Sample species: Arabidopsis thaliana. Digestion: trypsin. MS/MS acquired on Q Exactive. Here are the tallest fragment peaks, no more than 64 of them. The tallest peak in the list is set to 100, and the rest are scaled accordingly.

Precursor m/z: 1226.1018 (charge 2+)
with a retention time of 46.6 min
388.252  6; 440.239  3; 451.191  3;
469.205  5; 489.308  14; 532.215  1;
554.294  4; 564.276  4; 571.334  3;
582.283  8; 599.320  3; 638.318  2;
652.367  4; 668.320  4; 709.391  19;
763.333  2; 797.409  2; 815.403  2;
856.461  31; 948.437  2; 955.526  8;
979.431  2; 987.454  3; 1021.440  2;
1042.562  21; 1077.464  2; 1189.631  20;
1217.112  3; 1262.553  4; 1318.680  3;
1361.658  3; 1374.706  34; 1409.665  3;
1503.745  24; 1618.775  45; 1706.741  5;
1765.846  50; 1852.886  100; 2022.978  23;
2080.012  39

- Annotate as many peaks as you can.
  388.252: y4; 489.308: y5; 652.367: y6; 709.391: y7; 856.461: y8; 955.526: y9; 1042.562: y10; 1189.631: y11; 1374.706: y13; 1503.745: y14; 1618.775: y15; 1765.846: y16; 1852.886: y17; 2022.978: y19; 2080.012: y20; 599.320: b7; 948.437: b10; 1077.464: b11; 1262.553: b13; 469.205: b6-NH3; 582.283: b7-NH3; 815.403: b9-H2O; 1217.112: prec-H2O 2+

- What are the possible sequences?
  NSGLGGLSFDEGQFSVFGYTIAGK, 0.99

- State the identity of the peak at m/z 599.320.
  The annotation at m/z 599.320 is b7, which stands for the first 7 residues (NSGLGGL), charge 1+.